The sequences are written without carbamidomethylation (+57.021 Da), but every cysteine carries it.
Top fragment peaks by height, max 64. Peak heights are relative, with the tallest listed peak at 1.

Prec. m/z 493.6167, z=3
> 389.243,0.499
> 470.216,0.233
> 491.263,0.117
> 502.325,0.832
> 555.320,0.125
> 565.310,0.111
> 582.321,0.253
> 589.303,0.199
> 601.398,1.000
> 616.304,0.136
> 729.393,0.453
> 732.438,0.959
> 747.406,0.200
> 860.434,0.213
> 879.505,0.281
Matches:
#1 QKTELFMVLIEK, highly likely, 90%
Modifications: none; Molecular formula: C68H115N15O19S; Calculated monoisotopic mass: 1477.8214 Da; Backbone bonds with an ion: 5 of 11; Residues the ladder does not order: Q1-L5, I10-K12
Assignments: 389.243 -> y3+; 502.325 -> y4+; 582.321 -> b5-H2O+; 601.398 -> y5+; 729.393 -> b6-H2O+; 732.438 -> y6+; 747.406 -> b6+; 860.434 -> b7-H2O+; 879.505 -> y7+

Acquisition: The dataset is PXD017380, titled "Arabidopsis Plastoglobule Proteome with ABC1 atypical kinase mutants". The biological source of the sample is Arabidopsis thaliana. Conditions of this sample: strain: Col-0; time: 2.5 weeks growth; medium: soil, 16 hour photoperiod. Cleaved with trypsin. Note that the instrument was Q Exactive.